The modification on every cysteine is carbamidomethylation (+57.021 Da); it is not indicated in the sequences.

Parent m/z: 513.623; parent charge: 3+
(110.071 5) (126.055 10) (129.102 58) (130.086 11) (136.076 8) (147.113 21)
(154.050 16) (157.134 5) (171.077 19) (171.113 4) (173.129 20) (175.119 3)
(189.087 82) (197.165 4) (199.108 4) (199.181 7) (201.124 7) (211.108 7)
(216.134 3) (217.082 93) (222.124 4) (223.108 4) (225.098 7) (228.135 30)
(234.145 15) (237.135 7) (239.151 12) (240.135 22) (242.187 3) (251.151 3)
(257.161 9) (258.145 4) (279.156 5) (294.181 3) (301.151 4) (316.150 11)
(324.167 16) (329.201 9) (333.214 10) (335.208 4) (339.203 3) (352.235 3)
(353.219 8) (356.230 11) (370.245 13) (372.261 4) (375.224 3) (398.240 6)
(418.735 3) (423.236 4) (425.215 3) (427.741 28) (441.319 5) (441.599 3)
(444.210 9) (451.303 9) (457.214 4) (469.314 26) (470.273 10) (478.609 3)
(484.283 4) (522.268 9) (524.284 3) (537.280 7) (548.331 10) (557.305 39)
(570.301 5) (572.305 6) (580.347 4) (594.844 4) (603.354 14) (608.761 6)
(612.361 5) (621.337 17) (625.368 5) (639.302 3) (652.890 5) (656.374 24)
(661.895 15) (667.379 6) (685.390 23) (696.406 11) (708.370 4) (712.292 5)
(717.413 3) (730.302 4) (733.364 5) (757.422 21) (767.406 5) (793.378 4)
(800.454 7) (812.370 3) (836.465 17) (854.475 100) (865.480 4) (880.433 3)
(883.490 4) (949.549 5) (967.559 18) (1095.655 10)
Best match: SEVQKLPTVSHVSK
Chance of being right: 99%
Molecular formula: C67H115N19O22
Backbone bonds with an ion: 12 of 13
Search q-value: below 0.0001
Protein's organism: Sulfurospirillum multivorans
Observed mass: 1537.847 Da
Residues the ladder does not order: S1-E2
Fragment ions:
| m/z | ion |
|---|---|
| 110.071 | immonium H |
| 129.102 | y1-H2O |
| 130.086 | y1-NH3 |
| 147.113 | y1 |
| 171.113 | internal PT-CO |
| 173.129 | internal TV-CO |
| 189.087 | a2 |
| 199.108 | internal PT |
| 201.124 | internal TV |
| 216.134 | y2-H2O |
| 217.082 | b2 |
| 225.098 | internal SH |
| 228.135 | internal VQ |
| 234.145 | y2 |
| 237.135 | internal HV |
| 242.187 | internal KL |
| 257.161 | internal QK |
| 279.156 | y5(2+) |
| 316.150 | b3 |
| 324.167 | internal VSH |
| 333.214 | y3 |
| 356.230 | internal VQK |
| 370.245 | internal QKL |
| 418.735 | y8-H2O(2+) |
| 423.236 | internal VSHV |
| 425.215 | internal TVSH |
| 427.741 | y8(2+) |
| 441.599 | y12(3+) |
| 444.210 | b4 |
| 469.314 | internal VQKL |
| 470.273 | y4 |
| 484.283 | y9(2+) |
| 522.268 | internal PTVSH |
| 548.331 | y10(2+) |
| 557.305 | y5 |
| 572.305 | b5 |
| 603.354 | y11-H2O(2+) |
| 612.361 | y11(2+) |
| 621.337 | internal PTVSHV |
| 652.890 | y12-H2O(2+) |
| 656.374 | y6 |
| 661.895 | y12(2+) |
| 667.379 | b6-H2O |
| 685.390 | b6 |
| 717.413 | y13-H2O(2+) |
| 757.422 | y7 |
| 836.465 | y8-H2O |
| 854.475 | y8 |
| 865.480 | b8-H2O |
| 883.490 | b8 |
| 949.549 | y9-H2O |
| 967.559 | y9 |
| 1095.655 | y10 |

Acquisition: Organisms in this study: Sulfurospirillum multivorans and Sulfurospirillum cavolei NBRC 109482. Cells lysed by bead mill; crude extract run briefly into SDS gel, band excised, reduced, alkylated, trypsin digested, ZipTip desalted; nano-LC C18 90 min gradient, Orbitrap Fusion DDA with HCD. Experimental condition: material: cells; extract: crude extract, short SDS gel cleanup. enzyme=trypsin. Run on Orbitrap Fusion, fragmented with HCD.